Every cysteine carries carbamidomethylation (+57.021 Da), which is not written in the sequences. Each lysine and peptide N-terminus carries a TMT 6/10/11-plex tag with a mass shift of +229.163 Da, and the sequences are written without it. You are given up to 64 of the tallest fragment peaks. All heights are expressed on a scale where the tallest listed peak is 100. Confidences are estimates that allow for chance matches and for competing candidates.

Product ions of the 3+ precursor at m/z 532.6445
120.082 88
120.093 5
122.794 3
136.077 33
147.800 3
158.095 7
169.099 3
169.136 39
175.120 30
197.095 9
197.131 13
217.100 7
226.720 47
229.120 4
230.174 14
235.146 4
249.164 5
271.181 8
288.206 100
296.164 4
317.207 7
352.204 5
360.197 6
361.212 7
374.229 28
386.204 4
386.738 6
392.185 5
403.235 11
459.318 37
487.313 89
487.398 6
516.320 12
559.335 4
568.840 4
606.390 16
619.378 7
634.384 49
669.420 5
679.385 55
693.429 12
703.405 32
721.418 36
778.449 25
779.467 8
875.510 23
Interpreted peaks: 288.206 y2; 487.313 b3; 120.082 imm. F; 679.385 y5; 634.384 b4; 169.136 int(PV-CO); 459.318 a3; 721.418 b5; 136.077 imm. Y; 703.405 b5-H2O; 175.120 y1; 374.229 b2; 778.449 y6; 875.510 y7; 606.390 a4; 230.174 cleaved tag; 197.131 int(PV); 693.429 a5; 516.320 y4; 403.235 y3; 271.181 y2-NH3; 317.207 b1; 158.095 y1-NH3; 360.197 int(PVY); 392.185 int(YID); 386.204 y3-NH3; 229.120 int(ID)
Likeliest peptide: SGIFSPVYIDLR (almost certain, 99%)
Modifications: only the fixed ones
Chemical formula: C72[13C]4H119N16[15N]O20
Calculated mass: 1594.8922 Da
Measured neutral mass: 1594.912 Da
Order not shown by the fragments: none

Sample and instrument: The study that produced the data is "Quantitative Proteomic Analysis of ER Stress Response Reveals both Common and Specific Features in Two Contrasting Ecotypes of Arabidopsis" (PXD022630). Sample from Arabidopsis thaliana. The study compares the proteome response to endoplasmic reticulum stress, induced by tunicamycin, in seedlings of two Arabidopsis ecotypes (Col and Ler) differing in stress sensitivity, with a bzip28 bzip60 double mutant in the Col background as a further control. Untreated and treated seedlings were analysed in three biological replicates using TMT isobaric labelling, so each run holds a mix of conditions. enzyme=trypsin. Acquisition details: instrument Q Exactive, fragmentation HCD.